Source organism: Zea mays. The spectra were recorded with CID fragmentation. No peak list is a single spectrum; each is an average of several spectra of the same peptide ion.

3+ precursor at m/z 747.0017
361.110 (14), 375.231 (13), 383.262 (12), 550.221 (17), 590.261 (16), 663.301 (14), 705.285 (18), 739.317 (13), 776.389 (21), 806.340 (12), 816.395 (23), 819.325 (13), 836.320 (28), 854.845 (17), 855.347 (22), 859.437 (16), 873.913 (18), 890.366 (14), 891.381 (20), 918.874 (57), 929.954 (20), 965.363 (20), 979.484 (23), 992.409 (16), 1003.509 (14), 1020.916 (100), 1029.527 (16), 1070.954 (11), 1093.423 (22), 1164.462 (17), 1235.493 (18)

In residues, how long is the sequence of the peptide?
20 residues in total.

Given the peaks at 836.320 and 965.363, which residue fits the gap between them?
The gap amounts to 129.043; the matching residue is glutamate (E) at residue mass 129.043.

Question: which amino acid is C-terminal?
Arginine (R).

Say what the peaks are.
y4 = 590.261, y5 +D = 705.285, y6 +M = 836.320, y7 +E = 965.363, y8 +Q = 1093.423, y9 +A = 1164.462, y10 +A = 1235.493, y12^2+ +EI = 739.317, y13^2+ +C(+57.02) = 819.325, y14^2+ +A = 854.845, y15^2+ +A = 890.366, y16^2+ +G = 918.874, y17^2+ +F = 992.409, y18^2+ +G = 1020.916, b9 = 891.381, internal AC(+57.02)E = 361.110, y14^2+ iso1 = 855.347

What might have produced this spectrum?
VVGFGAAC(+57.02)EIAAQEMDYDHR
Certainty: 99%